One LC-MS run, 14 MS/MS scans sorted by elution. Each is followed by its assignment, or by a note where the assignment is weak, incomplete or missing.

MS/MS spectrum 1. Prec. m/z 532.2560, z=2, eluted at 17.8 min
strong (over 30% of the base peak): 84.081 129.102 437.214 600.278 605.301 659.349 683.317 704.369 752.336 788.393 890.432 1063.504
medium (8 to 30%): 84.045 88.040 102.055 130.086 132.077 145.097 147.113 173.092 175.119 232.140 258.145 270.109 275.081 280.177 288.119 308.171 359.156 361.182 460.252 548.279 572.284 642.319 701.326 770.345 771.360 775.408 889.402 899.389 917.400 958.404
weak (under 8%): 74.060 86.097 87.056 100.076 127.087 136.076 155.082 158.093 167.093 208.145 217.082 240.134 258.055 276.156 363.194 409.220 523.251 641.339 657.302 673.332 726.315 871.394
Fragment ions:
y1+	147.113
y2+	276.156
b2+	308.171
b3+	437.214
b4+	600.278
b5+	701.326
b7+	917.400
y1-H2O+	129.102
y1-NH3+	130.086
y2-H2O+	258.145
b5-H2O+	683.317
b6-H2O+	770.345
b7-H2O+	899.389
a1+	167.093
a2+	280.177
a3+	409.220
a4+	572.284
a5+	673.332
a7+	889.402
prec-H2O++	523.251
prec+	1063.504
T immonium	74.060
E-H2O immonium	84.045
K-NH3 immonium	84.081
L/I immonium	86.097
E immonium	102.055
Y immonium	136.076
Sequences that fit: {"H[Carbamidomethyl]LEYTSEK": 0.60, "[Carbamidomethyl]-HLEYTSEK": 0.10}
Precursor neutral mass: 1062.497 Da

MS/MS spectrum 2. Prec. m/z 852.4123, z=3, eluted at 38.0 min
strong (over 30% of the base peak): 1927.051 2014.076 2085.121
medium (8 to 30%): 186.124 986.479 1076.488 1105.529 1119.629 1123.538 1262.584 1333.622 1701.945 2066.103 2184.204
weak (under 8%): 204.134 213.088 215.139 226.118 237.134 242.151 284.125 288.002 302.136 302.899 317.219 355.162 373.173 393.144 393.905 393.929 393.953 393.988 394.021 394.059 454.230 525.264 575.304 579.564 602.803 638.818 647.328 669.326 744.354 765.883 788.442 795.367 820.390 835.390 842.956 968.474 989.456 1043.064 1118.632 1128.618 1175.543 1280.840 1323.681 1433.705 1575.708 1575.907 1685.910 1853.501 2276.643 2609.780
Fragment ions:
y2+	204.134
y3+	317.219
y5+	575.304
y9+	989.456
y10+	1076.488
y11+	1175.543
y12+	1262.584
y13+	1333.622
b9+	986.479
b10+	1123.538
b12++	647.328
y2-H2O+	186.124
b6-H2O+	669.326
b9-H2O+	968.474
b10-H2O+	1105.529
b11-H2O++	602.803
b12-NH3++	638.818
a2+	215.139
Sequences that fit: {"EIK[Carbamidomethyl]GSDEVAHVASVSANNDEEIGK": 0.30, "[Carbamidomethyl]-EIKGSDEVAHVASVSANNDEEIGK": 0.05}
Precursor neutral mass: 2554.215 Da

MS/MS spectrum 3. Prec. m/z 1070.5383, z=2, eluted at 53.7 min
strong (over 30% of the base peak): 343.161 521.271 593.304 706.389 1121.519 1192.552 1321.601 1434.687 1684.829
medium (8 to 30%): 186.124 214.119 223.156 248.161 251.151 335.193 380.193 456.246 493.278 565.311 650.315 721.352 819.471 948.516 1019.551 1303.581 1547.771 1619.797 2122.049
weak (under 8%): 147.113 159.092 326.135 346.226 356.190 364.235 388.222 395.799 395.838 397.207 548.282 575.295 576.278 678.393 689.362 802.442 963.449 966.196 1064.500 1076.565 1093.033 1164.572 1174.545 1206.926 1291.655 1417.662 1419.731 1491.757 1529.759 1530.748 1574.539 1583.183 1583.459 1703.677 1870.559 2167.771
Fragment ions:
y1+	147.113
y2+	248.161
y3+	335.193
y4+	521.271
y5+	650.315
y6+	721.352
y8+	963.449
y9+	1064.500
y10+	1121.519
y11+	1192.552
y12+	1321.601
y13+	1434.687
y14+	1547.771
y15+	1684.829
b2+	214.119
b3+	343.161
b4+	456.246
b5+	593.304
b6+	706.389
b7+	819.471
b8+	948.516
b9+	1019.551
b10+	1076.565
b12+	1291.655
b13+	1419.731
b15+	1619.797
y11-H2O+	1174.545
y12-H2O+	1303.581
y13-NH3+	1417.662
y14-H2O+	1529.759
y14-NH3+	1530.748
b5-H2O+	575.295
a2+	186.124
a5+	565.311
a6+	678.393
internal LH-CO	223.156
internal LH	251.151
internal LHI	364.235
internal ELH	380.193
internal ELHI	493.278
W immonium	159.092
Sequences that fit: {"[Carbamyl]-AVELHILEAGTNQAEWSTK": 0.90}
Error: +1.1 ppm
Intensity explained: 89%
Bond coverage: 17 of 18
Precursor neutral mass: 2139.062 Da
Order not shown by the fragments: A1-V2

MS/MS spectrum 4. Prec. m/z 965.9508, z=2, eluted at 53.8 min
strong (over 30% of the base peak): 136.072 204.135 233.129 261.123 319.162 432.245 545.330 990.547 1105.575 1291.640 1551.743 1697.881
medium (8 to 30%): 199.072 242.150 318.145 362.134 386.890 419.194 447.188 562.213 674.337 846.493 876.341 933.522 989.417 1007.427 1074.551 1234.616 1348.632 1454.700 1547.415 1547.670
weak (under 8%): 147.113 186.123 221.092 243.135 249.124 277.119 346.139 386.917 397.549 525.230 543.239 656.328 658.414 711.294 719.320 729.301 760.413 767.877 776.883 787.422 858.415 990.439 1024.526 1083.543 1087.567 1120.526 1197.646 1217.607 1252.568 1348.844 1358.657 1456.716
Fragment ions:
y1+	147.113
y2+	204.135
y3+	319.162
y4+	432.245
y5+	545.330
y6+	658.414
y8+	846.493
y9+	933.522
y10+	990.547
y11+	1105.575
y12+	1234.616
y13+	1291.640
y14+	1454.700
y15+	1551.743
y2-H2O+	186.123
y11-H2O+	1087.567
b2-H2O+	199.072
b3-H2O+	362.134
internal YG	221.092
internal YP-CO	233.129
internal YP	261.123
internal PYG	318.145
internal PYGE	447.188
internal PYGEN[Deamidated]	562.213
Sequences that fit: {"ESYPYGEN[Deamidated]GSSTIILDGK": 0.99}
Error: +1.4 ppm
Intensity explained: 68%
Bond coverage: 14 of 17
Precursor neutral mass: 1929.887 Da
Order not shown by the fragments: E1-Y3, S11-T12

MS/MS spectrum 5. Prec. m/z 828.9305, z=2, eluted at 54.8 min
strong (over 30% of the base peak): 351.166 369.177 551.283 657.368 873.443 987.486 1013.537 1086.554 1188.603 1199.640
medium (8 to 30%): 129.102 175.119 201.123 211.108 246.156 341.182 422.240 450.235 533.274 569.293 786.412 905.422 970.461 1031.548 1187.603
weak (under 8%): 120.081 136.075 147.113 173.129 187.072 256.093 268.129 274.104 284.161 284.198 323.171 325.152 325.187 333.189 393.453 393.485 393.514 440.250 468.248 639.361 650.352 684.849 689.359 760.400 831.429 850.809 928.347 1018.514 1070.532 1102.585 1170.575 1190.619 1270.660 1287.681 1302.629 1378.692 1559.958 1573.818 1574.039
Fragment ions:
y1+	175.119
y2+	246.156
y6+	689.359
y7+	760.400
y8+	831.429
y10+	1031.548
y11+	1102.585
y12+	1199.640
b2+	187.072
b3+	274.104
y10-H2O+	1013.537
b3-H2O+	256.093
b4-H2O+	369.177
internal PASLA	440.250
Sequences that fit: {"N[Deamidated]ASLAPASLAAQTVDAR": 0.98}
Error: -0.9 ppm
Intensity explained: 24%
Bond coverage: 10 of 16
Precursor neutral mass: 1655.846 Da
Order not shown by the fragments: N1-A2, L4-A5, S8-L9, Q12-D15

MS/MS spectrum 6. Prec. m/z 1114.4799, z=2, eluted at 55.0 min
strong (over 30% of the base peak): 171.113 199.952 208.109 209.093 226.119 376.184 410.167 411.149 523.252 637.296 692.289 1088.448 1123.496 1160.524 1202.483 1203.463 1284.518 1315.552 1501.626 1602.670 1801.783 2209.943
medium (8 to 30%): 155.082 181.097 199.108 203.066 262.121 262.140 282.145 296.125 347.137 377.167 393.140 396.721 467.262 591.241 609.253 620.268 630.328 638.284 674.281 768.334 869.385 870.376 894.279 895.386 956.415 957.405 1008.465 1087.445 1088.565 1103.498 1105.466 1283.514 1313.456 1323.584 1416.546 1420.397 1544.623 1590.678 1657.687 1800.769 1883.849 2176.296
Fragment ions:
y2+	262.140
y3+	376.184
y4+	523.252
y5+	637.296
y6+	768.334
y7+	869.385
y8+	956.415
y9+	1087.445
y10+	1202.483
y11+	1315.552
y13+	1501.626
y14+	1602.670
y16+	1800.769
b2+	226.119
y5-NH3+	620.268
b2-H2O+	208.109
b2-NH3+	209.093
b3-NH3+	296.125
b4-H2O+	410.167
b4-NH3+	411.149
b6-NH3+	609.253
b9-H2O+	895.386
b10-H2O+	1008.465
b11-H2O+	1123.496
prec-H2O++	1105.466
internal PT-CO	171.113
internal PT-H2O	181.097
internal PT	199.108
internal SD	203.066
internal NF	262.121
internal TMN	347.137
Sequences that fit: {"QPSDPTTGQ[Deamidated]IDMSTMNFNDK": 0.95}
Error: +1.9 ppm
Intensity explained: 55%
Bond coverage: 14 of 19
Precursor neutral mass: 2226.945 Da
Order not shown by the fragments: Q1-P2, S3-D4, P5-T6, G8-Q9, D19-K20

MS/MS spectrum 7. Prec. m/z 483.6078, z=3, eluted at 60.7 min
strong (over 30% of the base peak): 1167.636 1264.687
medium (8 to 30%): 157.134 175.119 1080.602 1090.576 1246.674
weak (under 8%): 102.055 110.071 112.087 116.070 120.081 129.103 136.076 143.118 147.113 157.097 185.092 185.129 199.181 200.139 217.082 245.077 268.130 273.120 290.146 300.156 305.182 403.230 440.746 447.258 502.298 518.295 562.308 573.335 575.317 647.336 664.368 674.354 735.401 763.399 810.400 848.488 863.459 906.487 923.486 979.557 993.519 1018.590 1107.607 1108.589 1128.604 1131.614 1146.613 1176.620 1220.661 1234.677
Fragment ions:
y1+	147.113
y7+	810.400
y8+	923.486
y10+	1107.607
y1-H2O+	129.103
y10-NH3+	1090.576
b10-H2O+	1080.602
E immonium	102.055
F immonium	120.081
Sequences that fit: {"N[Deamidated]ILALISKDEFGK": 0.20, "NILALISKDEFGK via the M+1 peak": 0.15}
Precursor neutral mass: 1447.802 Da

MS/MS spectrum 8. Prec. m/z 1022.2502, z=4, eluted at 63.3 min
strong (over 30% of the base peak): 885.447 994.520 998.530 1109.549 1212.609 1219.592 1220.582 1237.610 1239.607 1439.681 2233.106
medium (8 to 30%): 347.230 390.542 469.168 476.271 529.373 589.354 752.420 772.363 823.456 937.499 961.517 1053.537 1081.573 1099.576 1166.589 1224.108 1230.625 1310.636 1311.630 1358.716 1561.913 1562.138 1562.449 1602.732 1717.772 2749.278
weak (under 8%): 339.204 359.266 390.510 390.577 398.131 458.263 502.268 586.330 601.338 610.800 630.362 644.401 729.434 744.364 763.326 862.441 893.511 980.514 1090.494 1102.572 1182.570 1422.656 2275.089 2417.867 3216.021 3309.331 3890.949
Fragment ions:
y3+	347.230
y4+	476.271
y5+	589.354
y6+	752.420
y7+	823.456
y8+	937.499
y9+	994.520
y10+	1109.549
y11+	1237.610
b7+	772.363
b8+	885.447
b9+	998.530
b10+	1099.576
b11+	1230.625
b12+	1358.716
b19+	2233.106
b20++	1166.589
b21++	1224.108
y4-H2O+	458.263
y11-H2O+	1219.592
y11-NH3+	1220.582
b9-H2O+	980.514
b10-H2O+	1081.573
b11-H2O+	1212.609
a7+	744.364
internal PQL	339.204
internal PQLY	502.268
internal PQLYV	601.338
Sequences that fit: {"AAIYDTHLITMKPQLYVC[Carbamidomethyl]NVDEDGVQN[Deamidated]GNAYIETVK via the M+2 peak": 0.90}
Intensity explained: 67%
Bond coverage: 18 of 35
Precursor neutral mass: 4084.972 Da (M+2 peak)
Order not shown by the fragments: A1-H7, P13-N19, E22-V25, T34-K36

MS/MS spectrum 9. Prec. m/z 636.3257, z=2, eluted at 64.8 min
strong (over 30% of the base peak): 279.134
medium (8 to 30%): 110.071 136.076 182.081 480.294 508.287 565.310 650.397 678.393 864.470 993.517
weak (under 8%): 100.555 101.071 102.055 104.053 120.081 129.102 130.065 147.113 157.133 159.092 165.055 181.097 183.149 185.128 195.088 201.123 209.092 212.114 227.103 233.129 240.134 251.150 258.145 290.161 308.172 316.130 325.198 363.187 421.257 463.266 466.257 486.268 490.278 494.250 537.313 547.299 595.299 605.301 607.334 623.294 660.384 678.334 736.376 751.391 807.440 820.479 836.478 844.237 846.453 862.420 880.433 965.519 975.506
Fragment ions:
y1+	182.081
y2+	279.134
b3+	258.145
b5+	508.287
b6+	565.310
b7+	678.393
b8+	864.470
b9+	993.517
b3-H2O+	240.134
b5-H2O+	490.278
b6-H2O+	547.299
b7-H2O+	660.384
b9-H2O+	975.506
a5+	480.294
a6+	537.313
a7+	650.397
a8+	836.478
a9+	965.519
internal HG	195.088
internal SI	201.123
internal EP-H2O	209.092
internal EP	227.103
internal LH	251.150
internal LHG	308.172
internal WE	316.130
internal ILHG	421.257
internal HGLW	494.250
E immonium	102.055
H immonium	110.071
Y immonium	136.076
W immonium	159.092
Sequences that fit: {"GSILHGLWEPY": 0.99}
Error: +1.7 ppm
Intensity explained: 80%
Bond coverage: 7 of 10
Precursor neutral mass: 1270.637 Da
Order not shown by the fragments: G1-I3, L4-H5

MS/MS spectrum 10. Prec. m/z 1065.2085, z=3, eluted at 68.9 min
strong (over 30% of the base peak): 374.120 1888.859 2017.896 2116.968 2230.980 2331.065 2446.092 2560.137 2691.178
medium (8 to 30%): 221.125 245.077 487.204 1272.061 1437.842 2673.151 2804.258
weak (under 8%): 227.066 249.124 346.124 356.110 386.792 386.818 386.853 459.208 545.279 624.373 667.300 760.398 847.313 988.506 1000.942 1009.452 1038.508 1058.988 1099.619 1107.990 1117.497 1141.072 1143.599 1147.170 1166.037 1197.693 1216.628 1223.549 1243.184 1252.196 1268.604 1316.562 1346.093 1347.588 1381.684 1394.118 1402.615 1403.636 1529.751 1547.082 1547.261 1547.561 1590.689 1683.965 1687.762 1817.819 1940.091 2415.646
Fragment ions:
y9+	1038.508
y11+	1268.604
y12+	1381.684
y20++	1141.072
b2+	249.124
a2+	221.125
Sequences that fit: {"TFYSDAVKPLLGDKEFLTEEEFNTIASK via the M+1 peak": 0.60}
Precursor neutral mass: 3192.604 Da (M+1 peak)

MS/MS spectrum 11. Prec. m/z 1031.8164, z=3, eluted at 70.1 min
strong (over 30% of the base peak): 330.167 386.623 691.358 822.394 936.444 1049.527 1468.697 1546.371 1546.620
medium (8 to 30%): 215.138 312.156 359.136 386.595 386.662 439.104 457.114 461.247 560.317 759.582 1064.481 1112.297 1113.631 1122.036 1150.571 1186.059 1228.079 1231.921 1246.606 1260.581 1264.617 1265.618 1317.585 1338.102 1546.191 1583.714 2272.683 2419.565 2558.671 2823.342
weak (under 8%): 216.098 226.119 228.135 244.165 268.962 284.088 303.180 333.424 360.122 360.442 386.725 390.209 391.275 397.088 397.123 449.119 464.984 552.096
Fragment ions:
y3+	303.180
y4+	390.209
y5+	461.247
y6+	560.317
y7+	691.358
y8+	822.394
y9+	936.444
y10+	1049.527
y11+	1150.571
y12+	1264.617
y14+	1468.697
y15+	1583.714
y22++	1186.059
b2+	215.138
b3+	330.167
y12-H2O+	1246.606
b3-H2O+	312.156
internal NT	216.098
internal IN	228.135
y12+ 13C	1265.618
Sequences that fit: {"LTDLMM[Oxidation]ETLSNDKDGFNTINMMVASGAR via the M+2 peak": 0.65, "LTDLM[Oxidation]METLSNDKDGFNTINMMVASGAR via the M+2 peak": 0.35}
Precursor neutral mass: 3092.427 Da (M+2 peak)

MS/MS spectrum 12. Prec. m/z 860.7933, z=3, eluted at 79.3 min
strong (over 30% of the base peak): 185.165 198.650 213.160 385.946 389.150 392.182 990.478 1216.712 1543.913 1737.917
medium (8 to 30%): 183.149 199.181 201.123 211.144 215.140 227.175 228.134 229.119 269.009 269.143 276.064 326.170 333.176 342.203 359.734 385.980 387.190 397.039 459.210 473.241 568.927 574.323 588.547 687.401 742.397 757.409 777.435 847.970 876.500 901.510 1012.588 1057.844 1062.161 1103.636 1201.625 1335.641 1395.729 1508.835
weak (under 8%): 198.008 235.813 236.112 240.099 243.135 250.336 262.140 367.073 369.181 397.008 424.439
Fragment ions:
y2+	262.140
y3+	333.176
y5+	574.323
y6+	687.401
y8+	901.510
y15+	1737.917
b2+	213.160
b3+	342.203
a2+	185.165
internal VMIE	473.241
Sequences that fit: {"LVEQGNTVVMIEHNLDVILQADK via the M+2 peak": 0.90}
Intensity explained: 22%
Bond coverage: 8 of 22
Precursor neutral mass: 2579.358 Da (M+2 peak)
Order not shown by the fragments: L1-V2, Q4-V8, V9-L15, D16-V17, L19-Q20, D22-K23

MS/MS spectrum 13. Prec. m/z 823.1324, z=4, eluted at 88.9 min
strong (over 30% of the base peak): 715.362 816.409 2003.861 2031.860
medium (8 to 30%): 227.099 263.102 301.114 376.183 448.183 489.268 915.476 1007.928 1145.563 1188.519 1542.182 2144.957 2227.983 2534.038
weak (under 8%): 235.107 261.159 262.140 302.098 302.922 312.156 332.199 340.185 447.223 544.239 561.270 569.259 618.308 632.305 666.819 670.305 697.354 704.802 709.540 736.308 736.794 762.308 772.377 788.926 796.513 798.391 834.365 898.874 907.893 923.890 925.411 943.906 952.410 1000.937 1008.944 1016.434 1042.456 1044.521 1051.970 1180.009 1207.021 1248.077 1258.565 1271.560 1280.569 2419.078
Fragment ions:
y2+	262.140
y3+	376.183
y4+	489.268
y5+	618.308
y6+	715.362
y7+	816.409
y8+	915.476
y9+	1044.521
b3+	301.114
b4+	448.183
b5+	561.270
b6+	632.305
b19+	2031.860
b20+	2144.957
y6-H2O+	697.354
y7-H2O+	798.391
y23-NH3++	1271.560
b5-NH3+	544.239
b21-H2O+	2227.983
a19+	2003.861
internal DF-CO	235.107
internal FI	261.159
internal DF	263.102
internal GED	302.098
internal FIA	332.199
internal PEL	340.185
internal ADFI	447.223
internal PELND	569.259
Sequences that fit: {"NADFIAVGEDIANTAFTNELTEVTPELNDK plus a calcium ion in place of two protons (+37.947 Da), site not determined": 0.90}
Precursor neutral mass: 3288.500 Da

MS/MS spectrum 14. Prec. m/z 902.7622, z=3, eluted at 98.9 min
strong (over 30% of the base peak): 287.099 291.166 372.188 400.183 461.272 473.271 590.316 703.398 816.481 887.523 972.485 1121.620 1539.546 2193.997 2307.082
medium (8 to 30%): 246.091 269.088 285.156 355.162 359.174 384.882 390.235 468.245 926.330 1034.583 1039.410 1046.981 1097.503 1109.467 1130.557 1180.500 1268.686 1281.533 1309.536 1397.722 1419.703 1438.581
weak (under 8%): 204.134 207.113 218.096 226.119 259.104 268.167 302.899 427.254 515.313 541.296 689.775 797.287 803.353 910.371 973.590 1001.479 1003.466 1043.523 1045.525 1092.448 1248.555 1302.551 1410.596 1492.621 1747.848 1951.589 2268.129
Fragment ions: none
Sequences that fit: not identified
Precursor neutral mass: 2705.265 Da

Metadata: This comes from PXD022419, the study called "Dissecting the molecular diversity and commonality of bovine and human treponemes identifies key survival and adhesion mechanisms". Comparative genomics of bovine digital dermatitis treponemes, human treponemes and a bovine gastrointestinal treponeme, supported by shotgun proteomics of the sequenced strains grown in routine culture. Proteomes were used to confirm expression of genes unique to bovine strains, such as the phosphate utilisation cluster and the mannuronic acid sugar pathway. Conditions of this sample: organism: Treponema phagedenis; material: cell pellet. Digestion: trypsin. Tandem mass spectra were obtained on Q Exactive.